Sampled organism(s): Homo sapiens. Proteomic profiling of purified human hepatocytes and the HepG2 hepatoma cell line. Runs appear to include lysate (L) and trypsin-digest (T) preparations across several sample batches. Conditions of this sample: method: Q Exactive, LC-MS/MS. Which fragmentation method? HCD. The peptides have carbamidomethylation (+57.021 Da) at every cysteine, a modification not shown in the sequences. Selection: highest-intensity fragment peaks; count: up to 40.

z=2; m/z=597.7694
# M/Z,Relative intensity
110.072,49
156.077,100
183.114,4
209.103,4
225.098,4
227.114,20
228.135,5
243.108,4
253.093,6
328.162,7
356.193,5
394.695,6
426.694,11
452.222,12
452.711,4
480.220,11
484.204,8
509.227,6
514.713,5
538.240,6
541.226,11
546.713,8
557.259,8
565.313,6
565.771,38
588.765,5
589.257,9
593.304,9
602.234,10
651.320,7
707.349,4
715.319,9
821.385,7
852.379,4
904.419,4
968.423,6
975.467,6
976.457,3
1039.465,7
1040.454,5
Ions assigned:
| m/z | ion |
|---|---|
| 156.08 | y_1+ +H |
| 227.11 | y_2+ +A |
| 602.23 | y_5+ +NNM[+15.9949] |
| 715.32 | y_6+ +L |
| 852.38 | y_7+ +H |
| 426.69 | y_7++ |
| 484.20 | y_8++ +D |
| 541.23 | y_9++ +N |
| 228.14 | b_2+ +LN |
| 480.22 | b_4+ +DH |
| 593.30 | b_5+ +L |
| 707.35 | b_6+ +N |
| 821.39 | b_7+ +N |
| 968.42 | b_8+ +M[+15.9949] |
| 1039.47 | b_9+ +A |
| 209.10 | y_2-H2O+ |
| 538.24 | y_5-CH4SO+ |
| 651.32 | y_6-CH4SO+ |
| 394.70 | y_7-CH4SO++ |
| 509.23 | y_9-CH4SO++ |
| 975.47 | b_9-CH4SO+ |
| 452.22 | a_4+ |
| 565.31 | a_5+ |
| 565.77 | precursor-CH4SO++ |
| 588.77 | precursor-H2O++ |
| 589.26 | precursor-NH3++ |
| 225.10 | internal-DH-CO |
| 253.09 | internal-DH |
| 110.07 | imm. H |
Top hit: LNDHLNNM[+15.9949]AH [very strong, 99%]
Modifications: oxidation on M8
Molecular formula: C48H75N17O17S
Intensity explained: 87%
Taxon: Homo sapiens
Precursor neutral mass: 1193.524 Da
Order not fixed by the main ion series: none